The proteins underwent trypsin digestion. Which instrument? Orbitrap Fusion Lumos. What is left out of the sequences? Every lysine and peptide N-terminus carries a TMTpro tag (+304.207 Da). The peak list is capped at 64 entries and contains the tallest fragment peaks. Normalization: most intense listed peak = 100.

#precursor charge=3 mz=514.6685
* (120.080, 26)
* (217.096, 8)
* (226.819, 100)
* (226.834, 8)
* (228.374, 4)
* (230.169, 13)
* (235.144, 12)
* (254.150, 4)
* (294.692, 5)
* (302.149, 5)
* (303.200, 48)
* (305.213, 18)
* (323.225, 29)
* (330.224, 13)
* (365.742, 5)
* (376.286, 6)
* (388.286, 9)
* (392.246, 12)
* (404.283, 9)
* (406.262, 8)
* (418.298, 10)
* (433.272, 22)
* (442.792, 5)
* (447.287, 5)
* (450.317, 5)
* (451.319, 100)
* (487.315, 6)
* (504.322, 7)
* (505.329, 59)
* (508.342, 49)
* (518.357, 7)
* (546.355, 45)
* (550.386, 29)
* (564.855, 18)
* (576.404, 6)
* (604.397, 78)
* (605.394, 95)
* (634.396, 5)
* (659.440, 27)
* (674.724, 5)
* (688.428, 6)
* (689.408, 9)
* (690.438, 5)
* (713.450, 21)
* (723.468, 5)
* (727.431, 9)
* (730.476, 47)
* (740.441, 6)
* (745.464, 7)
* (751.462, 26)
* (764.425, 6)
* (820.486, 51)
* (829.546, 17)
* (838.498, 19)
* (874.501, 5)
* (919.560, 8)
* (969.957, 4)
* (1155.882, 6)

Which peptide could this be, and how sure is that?
QILAVYVK
Chance of being right: 0.99

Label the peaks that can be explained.
y1 451.319
b4 730.476
b2 546.355
y2 550.386
b3 659.440
b1 433.272
y3 713.450
intact tag 305.213
b5 829.546
a2 518.357

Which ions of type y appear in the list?
y1, y2 and y3.

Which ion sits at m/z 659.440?
The ion at m/z 659.440 is b3, corresponding to the first 3 residues (QIL), charge 1+.

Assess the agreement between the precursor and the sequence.
We calculate m/z 514.6685, so the error is -0.1 ppm.

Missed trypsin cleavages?
Count: 0.